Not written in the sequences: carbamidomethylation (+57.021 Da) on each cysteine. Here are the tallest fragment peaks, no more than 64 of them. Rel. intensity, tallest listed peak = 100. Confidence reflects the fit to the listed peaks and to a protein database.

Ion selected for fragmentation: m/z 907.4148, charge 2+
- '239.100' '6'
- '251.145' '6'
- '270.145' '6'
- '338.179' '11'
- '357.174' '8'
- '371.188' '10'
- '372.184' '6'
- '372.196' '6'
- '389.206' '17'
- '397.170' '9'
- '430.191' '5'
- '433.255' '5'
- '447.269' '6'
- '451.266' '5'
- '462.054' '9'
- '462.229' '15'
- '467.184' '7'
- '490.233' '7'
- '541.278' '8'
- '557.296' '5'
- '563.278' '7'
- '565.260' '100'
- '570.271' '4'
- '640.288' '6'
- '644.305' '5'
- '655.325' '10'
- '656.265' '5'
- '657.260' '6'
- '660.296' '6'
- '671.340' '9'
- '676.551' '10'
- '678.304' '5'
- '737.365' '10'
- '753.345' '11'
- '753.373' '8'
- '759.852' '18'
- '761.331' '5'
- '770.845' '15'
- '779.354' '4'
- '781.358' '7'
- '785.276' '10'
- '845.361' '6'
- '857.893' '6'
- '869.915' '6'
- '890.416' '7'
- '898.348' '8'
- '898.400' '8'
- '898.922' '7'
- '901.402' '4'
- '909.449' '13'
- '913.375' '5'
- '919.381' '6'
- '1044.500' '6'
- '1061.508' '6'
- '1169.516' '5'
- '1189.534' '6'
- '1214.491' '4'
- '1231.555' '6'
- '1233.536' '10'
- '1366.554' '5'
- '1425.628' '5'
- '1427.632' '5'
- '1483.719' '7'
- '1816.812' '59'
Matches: {"VSTTPANDQFSTPATGYG": "90%"}
Formula: C78H116N20O30; Calculated mass: 1812.8166 Da; Precursor mass error: -0.9 ppm; Matched intensity: 33%; Bonds covered: 7 of 17; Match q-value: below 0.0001; Protein: Iron-regulated outer membrane virulence protein (CCNA_01196, A0A0H3C8V7); Protein positions: 277-294; Organism: Caulobacter vibrioides; Cleavage: one end was not made by the enzyme
Assigned peaks: 239.100 y2 | 397.170 y4 | 565.260 y6 | 753.345 y8 | 1425.628 y14 | 389.206 b4 | 557.296 b6 | 671.340 b7 | 1061.508 b10 | 270.145 b3-H2O | 371.188 b4-H2O | 1231.555 b12-H2O | 898.400 p-H2O++ | 490.233 PATGY internal

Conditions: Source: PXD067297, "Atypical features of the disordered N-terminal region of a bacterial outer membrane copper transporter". Source organism: Caulobacter vibrioides NA1000. Digestion: trypsin. These spectra were measured on timsTOF Pro.